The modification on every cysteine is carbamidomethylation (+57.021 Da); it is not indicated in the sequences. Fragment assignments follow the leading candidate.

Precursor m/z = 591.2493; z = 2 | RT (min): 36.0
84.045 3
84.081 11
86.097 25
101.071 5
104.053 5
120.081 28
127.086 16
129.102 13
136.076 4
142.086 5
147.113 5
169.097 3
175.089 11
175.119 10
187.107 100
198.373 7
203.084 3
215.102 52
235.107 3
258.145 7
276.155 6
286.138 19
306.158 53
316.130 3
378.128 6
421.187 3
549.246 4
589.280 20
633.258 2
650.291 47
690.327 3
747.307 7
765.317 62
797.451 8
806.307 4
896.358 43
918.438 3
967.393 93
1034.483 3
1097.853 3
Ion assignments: 175.119 is y1 +R; 306.158 is y2 +M; 421.187 is y3 +D; 549.246 is y4 +Q; 650.291 is y5 +T; 765.317 is y6 +D; 896.358 is y7 +M; 967.393 is y8 +A; 215.102 is b2 +DV; 286.138 is b3 +A; 633.258 is b6 +MDT; 747.307 is y6-H2O; 187.107 is a2; 258.145 is a3; 175.089 is AM-CO internal; 203.084 is AM internal; 84.045 is immonium Q-NH3; 101.071 is immonium Q; 104.053 is immonium M
Peptide matches: {"DVAMDTQDMR": "near certain"}
Modified residues: none; Elemental formula: C45H76N14O19S2; Explained intensity: 75%; Cleavages seen: 8 of 9; Observed mass: 1180.484 Da; Order not fixed by the main ion series: D1-V2

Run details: The sample was taken from Schistosoma mansoni. Sample conditions: material: esophageal fragment of adult worm; time: adult, 45 days after mouse infection. enzyme=trypsin. Instrument | Q Exactive HF.